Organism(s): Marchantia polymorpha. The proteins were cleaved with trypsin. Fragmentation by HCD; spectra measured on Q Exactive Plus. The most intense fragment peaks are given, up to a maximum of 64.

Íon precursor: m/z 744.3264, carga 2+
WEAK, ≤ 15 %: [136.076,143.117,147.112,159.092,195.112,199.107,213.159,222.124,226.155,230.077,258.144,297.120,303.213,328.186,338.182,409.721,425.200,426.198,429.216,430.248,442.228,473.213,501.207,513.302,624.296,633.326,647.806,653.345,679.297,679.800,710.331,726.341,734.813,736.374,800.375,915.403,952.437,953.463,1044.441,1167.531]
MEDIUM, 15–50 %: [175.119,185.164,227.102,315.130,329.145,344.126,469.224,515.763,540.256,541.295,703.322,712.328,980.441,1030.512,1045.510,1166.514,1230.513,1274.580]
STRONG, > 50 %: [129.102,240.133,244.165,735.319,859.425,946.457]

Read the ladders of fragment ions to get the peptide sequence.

Converting the precursor at m/z 744.3264 (2+) to neutral mass gives 1486.638 Da.

y series (read from the C-terminus; start 19.018, water plus a proton):
y1 175.119: +156.101 = R
y2 338.182: +163.063 = Y
y3 469.224: +131.042 = M
y4 540.256: +71.032 = A
y5 653.345: +113.089 = L/I
y6 800.375: +147.030 = M(+15.99)
y7 915.403: +115.028 = D
y8 1044.441: +129.038 = E
y? 1230.513: +186.072 = a gap that fits W, or A + D, or E + G (order open)
From the last y ion to the whole peptide (MH+): 257.13 = a gap that fits A + W, or E + K, or R + T (order open)

From these steps alone: [257.13][186.072]EDM[+15.9949]LAMYR. Leu and Ile weigh the same, so both are written L.

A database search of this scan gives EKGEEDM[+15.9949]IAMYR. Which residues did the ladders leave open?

- EK: calculated 257.138, observed 257.13
- GE: calculated 186.064, observed 186.072
The peptide's calculated mass is 1486.643 Da.

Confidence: confident
Peak assignments: 240.133 (b2-18), 735.319 (parent-18(2+)), 1166.514 (y10-64), 1230.513 (y10), 175.119 (y1), 540.256 (y4), 712.328 (parent-64(2+)), 469.224 (y3), 679.800 (y11(2+)), 1044.441 (y8), 501.207 (b9-18(2+)), 915.403 (y7), 338.182 (y2), 800.375 (y6), 653.345 (y5), 647.806 (y11-64(2+)), 426.198 (b4-18), 136.076 (imm(Y)), 258.144 (b2)